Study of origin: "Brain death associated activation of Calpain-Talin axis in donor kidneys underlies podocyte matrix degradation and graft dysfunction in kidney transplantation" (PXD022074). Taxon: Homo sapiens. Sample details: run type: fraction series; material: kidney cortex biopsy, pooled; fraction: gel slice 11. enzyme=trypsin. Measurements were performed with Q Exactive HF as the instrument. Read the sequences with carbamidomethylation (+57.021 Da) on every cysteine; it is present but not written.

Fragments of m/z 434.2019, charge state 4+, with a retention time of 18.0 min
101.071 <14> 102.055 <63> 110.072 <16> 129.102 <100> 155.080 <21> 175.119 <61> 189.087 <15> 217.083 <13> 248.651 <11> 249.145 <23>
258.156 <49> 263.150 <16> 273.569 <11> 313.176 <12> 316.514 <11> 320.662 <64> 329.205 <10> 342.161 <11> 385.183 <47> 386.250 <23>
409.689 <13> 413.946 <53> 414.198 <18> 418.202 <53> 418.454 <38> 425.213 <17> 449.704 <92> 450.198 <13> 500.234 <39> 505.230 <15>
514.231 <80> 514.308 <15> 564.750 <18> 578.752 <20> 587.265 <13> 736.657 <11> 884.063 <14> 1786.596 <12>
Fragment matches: 175.12 is y1 +R, 263.15 is b4^2, 320.66 is b5^2 +D, 385.18 is b6^2 +E, 449.70 is b7^2 +E, 514.23 is b8^2 +E, 578.75 is b9^2 +E, 258.16 is y2-CH4SO, 386.25 is y3-CH4SO, 514.31 is y4-CH4SO, 409.69 is y6-H2O^2, 505.23 is b8-H2O^2, 418.20 is precursor-CH4SO^4, 101.07 is Imm-Q, 102.06 is Imm-E, 418.45 is precursor-CH4SO^4+i
Rank 1: RPRDDEEEEQKM[Oxidation]R [99%]
PTMs: oxidation on M12; Theoretical neutral mass: 1732.7799 Da; Intensity explained: 59%; Bond coverage: 7 of 12; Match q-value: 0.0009; Source protein: Beta-catenin-like protein 1 (CTNNBL1, Q8WYA6); Position in protein: 17-29; Protein's organism: Homo sapiens; Precursor neutral mass: 1732.778 Da